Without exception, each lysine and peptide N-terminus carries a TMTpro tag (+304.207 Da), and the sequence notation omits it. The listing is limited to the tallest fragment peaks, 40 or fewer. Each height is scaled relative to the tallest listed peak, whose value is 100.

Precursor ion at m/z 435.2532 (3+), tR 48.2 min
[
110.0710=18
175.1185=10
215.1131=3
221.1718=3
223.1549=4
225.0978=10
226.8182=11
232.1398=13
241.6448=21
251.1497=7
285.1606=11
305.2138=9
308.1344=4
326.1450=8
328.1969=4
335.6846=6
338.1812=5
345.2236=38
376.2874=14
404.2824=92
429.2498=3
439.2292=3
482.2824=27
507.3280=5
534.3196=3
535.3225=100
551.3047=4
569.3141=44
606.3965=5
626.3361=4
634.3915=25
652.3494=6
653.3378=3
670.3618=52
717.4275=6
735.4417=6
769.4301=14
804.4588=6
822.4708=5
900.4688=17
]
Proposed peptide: VMVTSHLGR
Confidence: 99%
PTMs: only the fixed ones
Chemical formula: C50[13C]7H99N15[15N]2O15S
Monoisotopic mass: 1302.7403 Da
Bond coverage: 8 of 8
Measured neutral mass: 1302.738 Da
Residues the ladder does not order: none
Ion assignments:
  110.0710 H immonium
  175.1185 y1
  215.1131 y2-NH3
  223.1549 int HL-CO
  225.0978 int SH
  232.1398 y2
  241.6448 y4²⁺
  251.1497 int HL
  285.1606 y5²⁺
  305.2138 cleaved tag
  308.1344 int TSH-H2O
  326.1450 int TSH
  328.1969 y3-NH3
  335.6846 y6²⁺
  338.1812 int SHL
  345.2236 y3
  376.2874 a1
  404.2824 b1
  429.2498 prec-H2O³⁺
  439.2292 int TSHL
  482.2824 y4
  507.3280 a2
  535.3225 b2
  551.3047 y5-H2O
  569.3141 y5
  606.3965 a3
  634.3915 b3
  652.3494 y6-H2O
  653.3378 y6-NH3
  670.3618 y6
  717.4275 b4-H2O
  735.4417 b4
  769.4301 y7
  804.4588 b5-H2O
  822.4708 b5
  900.4688 y8

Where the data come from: The digesting enzyme was trypsin. Measurements were performed with Orbitrap Fusion Lumos as the instrument.